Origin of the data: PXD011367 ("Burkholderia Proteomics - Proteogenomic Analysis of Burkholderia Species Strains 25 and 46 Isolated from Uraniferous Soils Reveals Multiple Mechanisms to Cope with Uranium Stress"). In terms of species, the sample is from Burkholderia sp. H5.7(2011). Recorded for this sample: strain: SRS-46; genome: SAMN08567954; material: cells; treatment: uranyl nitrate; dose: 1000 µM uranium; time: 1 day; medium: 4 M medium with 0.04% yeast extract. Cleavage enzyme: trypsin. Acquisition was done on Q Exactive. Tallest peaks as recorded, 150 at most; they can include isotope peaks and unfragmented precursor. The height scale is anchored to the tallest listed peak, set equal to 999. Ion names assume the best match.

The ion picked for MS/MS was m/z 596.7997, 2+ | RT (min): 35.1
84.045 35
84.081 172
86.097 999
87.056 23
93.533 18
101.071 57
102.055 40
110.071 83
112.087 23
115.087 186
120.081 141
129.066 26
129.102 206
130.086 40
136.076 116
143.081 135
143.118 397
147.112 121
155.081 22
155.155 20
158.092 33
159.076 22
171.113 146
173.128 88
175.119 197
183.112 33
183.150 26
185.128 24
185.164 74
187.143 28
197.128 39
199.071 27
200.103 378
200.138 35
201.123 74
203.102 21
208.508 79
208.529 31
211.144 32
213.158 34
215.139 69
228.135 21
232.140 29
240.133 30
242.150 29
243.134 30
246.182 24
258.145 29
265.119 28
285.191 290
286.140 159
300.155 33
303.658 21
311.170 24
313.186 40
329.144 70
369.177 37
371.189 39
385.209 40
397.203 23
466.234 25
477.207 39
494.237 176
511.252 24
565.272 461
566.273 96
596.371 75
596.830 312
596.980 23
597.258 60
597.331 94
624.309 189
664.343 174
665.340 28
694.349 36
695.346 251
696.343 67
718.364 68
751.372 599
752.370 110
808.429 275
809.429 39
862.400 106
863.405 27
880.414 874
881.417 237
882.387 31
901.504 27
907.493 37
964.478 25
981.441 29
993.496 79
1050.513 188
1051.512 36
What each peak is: 175.119 (y1 +R), 494.237 (y3 +FD[+57.0215]), 565.272 (y4 +A), 664.343 (y5 +V), 751.372 (y6 +S), 880.414 (y7 +E), 993.496 (y8 +I), 1050.513 (y9 +G), 143.081 (b2 +AA), 200.103 (b3 +G), 313.186 (b4 +I), 158.092 (y1-NH3), 477.207 (y3-NH3), 862.400 (y7-H2O), 511.252 (b6-H2O), 115.087 (a2), 285.191 (a4), 101.071 (internal-AG-CO), 129.066 (internal-AG), 143.118 (internal-GI-CO), 171.113 (internal-GI), 215.139 (internal-IE-CO), 240.133 (internal-SVA-H2O), 242.150 (internal-AGI), 243.134 (internal-IE), 258.145 (internal-SVA), 300.155 (internal-GIE), 371.189 (internal-AGIE), 84.045 (E-H2O immonium), 86.097 (L/I immonium), 102.055 (E immonium), 112.087 (R-NH3 immonium), 120.081 (F immonium), 566.273 (y4 13C), 752.370 (y6 13C), 863.405 (y7-H2O 13C), 881.417 (y7 13C), 1051.512 (y9 13C)
Putative peptide: AAGIESVAFD[+57.0215]R
Certainty: medium